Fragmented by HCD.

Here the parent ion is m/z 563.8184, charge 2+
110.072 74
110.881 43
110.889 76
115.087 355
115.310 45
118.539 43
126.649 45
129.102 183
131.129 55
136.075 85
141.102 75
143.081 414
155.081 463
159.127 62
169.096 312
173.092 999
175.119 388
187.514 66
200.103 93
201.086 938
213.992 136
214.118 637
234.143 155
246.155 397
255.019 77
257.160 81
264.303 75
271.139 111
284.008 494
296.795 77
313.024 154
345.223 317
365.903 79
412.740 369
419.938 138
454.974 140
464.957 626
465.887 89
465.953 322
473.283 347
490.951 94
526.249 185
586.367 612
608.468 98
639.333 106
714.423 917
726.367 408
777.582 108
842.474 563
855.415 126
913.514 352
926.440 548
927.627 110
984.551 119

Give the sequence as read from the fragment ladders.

The precursor at m/z 563.8184 with charge 2+ has a neutral mass of 1125.622 Da.

y ions, from the C-terminus, starting at water plus a proton (19.018):
y1 175.119: +156.101 = R
y2 246.155: +71.036 = A
y3 345.223: +99.068 = V
y4 473.283: +128.060 = Q
y5 586.367: +113.084 = L/I
y6 714.423: +128.056 = Q
y7 842.474: +128.051 = Q
y8 913.514: +71.040 = A
y9 984.551: +71.037 = A
Step from the last y ion to MH+: 142.08 = tentatively A + A

Here is the b series, read from the N-terminus and starting from a proton (1.007):
b2 143.081: +142.074 = tentatively A + A
b3 214.118: +71.037 = A

These steps get as far as [gap 142.074]AAQQLQVAR, leaving the gaps open. L is written for L/I.

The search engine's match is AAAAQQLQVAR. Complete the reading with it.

AA weighs 142.074, for the gap of 142.074.
The peptide's calculated mass is 1125.625 Da.

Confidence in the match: confident, 99%
Interpreted peaks:
y(1) 175.119
y(2) 246.155
y(3) 345.223
y(4) 473.283
y(5) 586.367
y(6) 714.423
y(7) 842.474
y(8) 913.514
y(9) 984.551
b(2) 143.081
b(3) 214.118
a(2) 115.087
internal AAQ 271.139